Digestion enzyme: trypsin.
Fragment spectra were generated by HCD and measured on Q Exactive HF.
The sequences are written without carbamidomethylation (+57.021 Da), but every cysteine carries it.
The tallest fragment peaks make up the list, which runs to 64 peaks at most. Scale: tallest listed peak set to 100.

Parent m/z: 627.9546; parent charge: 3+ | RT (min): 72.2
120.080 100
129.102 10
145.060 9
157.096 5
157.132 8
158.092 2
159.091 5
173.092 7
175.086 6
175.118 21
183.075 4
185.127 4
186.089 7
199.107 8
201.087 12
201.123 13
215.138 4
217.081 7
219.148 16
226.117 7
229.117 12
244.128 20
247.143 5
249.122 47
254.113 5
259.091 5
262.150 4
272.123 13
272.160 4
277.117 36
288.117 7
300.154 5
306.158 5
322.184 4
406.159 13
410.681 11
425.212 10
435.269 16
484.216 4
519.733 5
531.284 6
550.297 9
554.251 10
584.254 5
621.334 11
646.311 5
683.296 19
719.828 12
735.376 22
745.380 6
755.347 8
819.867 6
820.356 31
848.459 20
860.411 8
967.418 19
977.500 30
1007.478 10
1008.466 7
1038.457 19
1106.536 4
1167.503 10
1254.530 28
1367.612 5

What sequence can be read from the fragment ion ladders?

Precursor m/z 627.9546, charge 3+, neutral mass 1880.842 Da.

y ladder from the C-terminus, baseline water + proton = 19.018:
y1 175.118: +156.100 = R
y2 262.150: +87.032 = S
y3 425.212: +163.062 = Y
y4 554.251: +129.039 = E
y5 683.296: +129.045 = E
y6 820.356: +137.060 = H
y7 967.418: +147.062 = F
y8 1038.457: +71.039 = A
y9 1167.503: +129.046 = E
y10 1254.530: +87.027 = S
y11 1367.612: +113.082 = L/I
Intact peptide (MH+) less the final y ion: 514.24 = an unassigned stretch

b series, N-terminal end first, starting from the mass of a proton (1.007):
b2 145.060: +144.053 = a gap consistent with G + S
b3 244.128: +99.068 = V

From b 244.128, y 1367.612 and the neutral mass: 271.12 = a gap consistent with D + R

What the steps support is <gap 144.053>V<gap 271.12>LSEAFHEEYSR; they leave the rest open. Read L as L or I.

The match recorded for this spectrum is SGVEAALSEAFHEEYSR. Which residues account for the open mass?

SG weighs 144.053, for the gap of 144.053.
EAA weighs 271.117, for the gap of 271.12.
Calculated mass 1880.854 Da; observed 1880.842 Da.

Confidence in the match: firm, 99%
Fragment assignments: {"120.080": "F immonium", "129.102": "internal GV-CO", "145.060": "b2", "157.096": "internal GV", "157.132": "internal AL-CO", "158.092": "y1-NH3", "173.092": "internal EA-CO", "175.118": "y1", "183.075": "internal EA-H2O", "185.127": "internal AL", "201.087": "internal EA", "201.123": "internal LS", "217.081": "internal SE", "226.117": "b3-H2O", "229.117": "internal VE", "244.128": "b3", "254.113": "internal EAA-H2O", "259.091": "internal EE", "262.150": "y2", "272.123": "internal EAA", "272.160": "internal ALS", "288.117": "internal SEA", "300.154": "internal VEA", "410.681": "y6++", "425.212": "y3", "484.216": "y7++", "519.733": "y8++", "554.251": "y4", "584.254": "y9++", "683.296": "y5", "719.828": "y12++", "755.347": "y13++", "819.867": "y14++", "820.356": "y6", "967.418": "y7", "1038.457": "y8", "1167.503": "y9", "1254.530": "y10", "1367.612": "y11"}
Likely co-fragmented peptide: FEELNADLFR (2+, m/z 627.31): b2 277.117, y2 322.184, b3 406.159, y3 435.269, y4 550.297, y5 621.334, y6 735.376, y7 848.459, y8 977.500, y9 1106.536